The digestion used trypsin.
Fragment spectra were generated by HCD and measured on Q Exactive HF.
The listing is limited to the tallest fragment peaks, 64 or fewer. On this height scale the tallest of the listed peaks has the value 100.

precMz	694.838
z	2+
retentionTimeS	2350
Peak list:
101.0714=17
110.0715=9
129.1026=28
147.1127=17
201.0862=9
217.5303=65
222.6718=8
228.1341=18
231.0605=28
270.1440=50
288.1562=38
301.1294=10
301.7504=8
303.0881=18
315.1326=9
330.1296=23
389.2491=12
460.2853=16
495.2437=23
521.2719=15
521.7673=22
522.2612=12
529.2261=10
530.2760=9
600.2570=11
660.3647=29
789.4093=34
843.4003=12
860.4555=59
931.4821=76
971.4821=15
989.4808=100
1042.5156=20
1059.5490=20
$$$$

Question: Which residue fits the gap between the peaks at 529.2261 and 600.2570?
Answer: They sit 71.0309 apart, and that matches alanine (A) (residue mass 71.0371).

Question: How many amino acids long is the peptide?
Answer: 13 residues long.

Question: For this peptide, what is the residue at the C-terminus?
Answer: Lysine, symbol K.

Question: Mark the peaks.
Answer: {"y9": 931.48, "y8": 860.46, "y7": 789.41, "y6": 660.36, "y1-H2O": 129.10, "b2": 231.06, "b3": 330.13, "y10-NH3++": 521.77, "y10": 1059.55, "y10-NH3": 1042.52, "VQ internal": 228.13, "immonium Q": 101.07, "y1": 147.11, "y4": 460.29, "y10-H2O++": 521.27, "y3": 389.25, "b6": 600.26, "b5": 529.23, "y10++": 530.28, "AE internal": 201.09}

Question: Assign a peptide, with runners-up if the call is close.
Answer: DDVQAAEAEANKK, confident, 99%

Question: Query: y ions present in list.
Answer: y1, y3, y4, y6, y7, y8, y9 and y10.

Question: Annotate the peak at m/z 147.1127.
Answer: Assignment for m/z 147.1127: y1, i.e. the last residue (K), charge 1+.